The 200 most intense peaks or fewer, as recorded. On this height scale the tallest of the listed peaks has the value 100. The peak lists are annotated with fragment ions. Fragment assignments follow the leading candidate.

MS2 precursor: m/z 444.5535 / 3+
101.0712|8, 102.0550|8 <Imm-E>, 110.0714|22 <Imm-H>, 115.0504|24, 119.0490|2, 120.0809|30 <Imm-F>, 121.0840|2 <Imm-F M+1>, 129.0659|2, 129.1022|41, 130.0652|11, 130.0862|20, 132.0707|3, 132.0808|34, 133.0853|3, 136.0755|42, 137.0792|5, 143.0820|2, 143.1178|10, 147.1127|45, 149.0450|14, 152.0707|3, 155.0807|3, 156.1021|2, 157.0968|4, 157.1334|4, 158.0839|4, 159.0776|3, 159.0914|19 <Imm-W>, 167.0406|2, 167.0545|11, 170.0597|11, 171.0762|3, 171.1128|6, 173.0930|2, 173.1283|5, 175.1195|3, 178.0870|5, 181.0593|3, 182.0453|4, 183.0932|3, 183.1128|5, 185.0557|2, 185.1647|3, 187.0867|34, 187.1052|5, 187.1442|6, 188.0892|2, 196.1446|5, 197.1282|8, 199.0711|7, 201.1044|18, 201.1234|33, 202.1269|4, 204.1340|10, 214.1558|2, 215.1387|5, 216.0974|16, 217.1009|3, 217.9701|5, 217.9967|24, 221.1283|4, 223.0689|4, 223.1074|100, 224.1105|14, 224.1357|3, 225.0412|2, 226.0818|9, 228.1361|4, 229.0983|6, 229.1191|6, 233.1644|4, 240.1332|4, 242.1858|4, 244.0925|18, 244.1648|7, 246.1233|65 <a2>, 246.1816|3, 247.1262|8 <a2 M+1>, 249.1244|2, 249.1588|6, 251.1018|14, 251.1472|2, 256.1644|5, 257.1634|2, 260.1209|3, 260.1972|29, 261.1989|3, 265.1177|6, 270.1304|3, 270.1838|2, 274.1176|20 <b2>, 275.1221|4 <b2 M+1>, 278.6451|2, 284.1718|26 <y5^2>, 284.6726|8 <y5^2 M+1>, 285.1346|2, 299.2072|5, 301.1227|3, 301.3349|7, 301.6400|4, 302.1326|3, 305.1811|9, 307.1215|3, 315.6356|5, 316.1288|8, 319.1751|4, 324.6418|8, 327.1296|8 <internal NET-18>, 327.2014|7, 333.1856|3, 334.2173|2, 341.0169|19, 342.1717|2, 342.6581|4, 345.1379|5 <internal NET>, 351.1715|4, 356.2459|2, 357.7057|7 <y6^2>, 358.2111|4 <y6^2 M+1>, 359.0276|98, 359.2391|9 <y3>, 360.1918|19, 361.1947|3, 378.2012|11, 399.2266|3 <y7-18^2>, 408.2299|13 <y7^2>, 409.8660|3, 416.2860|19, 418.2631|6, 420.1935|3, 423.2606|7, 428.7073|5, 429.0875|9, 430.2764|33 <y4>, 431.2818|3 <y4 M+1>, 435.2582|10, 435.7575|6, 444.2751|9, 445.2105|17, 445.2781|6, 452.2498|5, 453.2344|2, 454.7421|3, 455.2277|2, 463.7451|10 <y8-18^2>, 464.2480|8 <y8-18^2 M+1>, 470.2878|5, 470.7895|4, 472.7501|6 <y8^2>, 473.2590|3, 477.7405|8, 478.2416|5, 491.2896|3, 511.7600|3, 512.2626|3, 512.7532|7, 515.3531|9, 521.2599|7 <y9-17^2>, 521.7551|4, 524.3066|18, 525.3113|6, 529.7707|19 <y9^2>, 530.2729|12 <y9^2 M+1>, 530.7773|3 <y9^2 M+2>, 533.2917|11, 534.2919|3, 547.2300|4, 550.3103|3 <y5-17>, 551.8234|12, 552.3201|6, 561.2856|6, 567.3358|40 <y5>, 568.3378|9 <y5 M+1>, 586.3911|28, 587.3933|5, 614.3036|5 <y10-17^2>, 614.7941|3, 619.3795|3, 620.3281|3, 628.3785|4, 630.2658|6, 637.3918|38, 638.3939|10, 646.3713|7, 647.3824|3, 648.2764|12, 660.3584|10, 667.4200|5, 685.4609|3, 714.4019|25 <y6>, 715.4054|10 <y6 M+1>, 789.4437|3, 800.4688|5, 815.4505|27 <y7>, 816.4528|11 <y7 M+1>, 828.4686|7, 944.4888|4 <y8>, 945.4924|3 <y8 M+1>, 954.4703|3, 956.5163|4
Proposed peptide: SWNETFHARLA
Estimated probability: 99%
Monoisotopic mass: 1330.6418 Da | Precursor mass error: -2.4 ppm | Share of listed intensity explained: 26% | Bonds covered: 7 of 10 | From protein: ATP synthase peripheral stalk subunit d, mitochondrial (Atp5pd, Q9DCX2) | Precursor neutral mass: 1330.639 Da | Order taken from the database: S1-W2, R9-A11

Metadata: The sample analysed here came from Mus musculus. Proteins were subjected to digestion with trypsin. Setup: Q Exactive HF, HCD.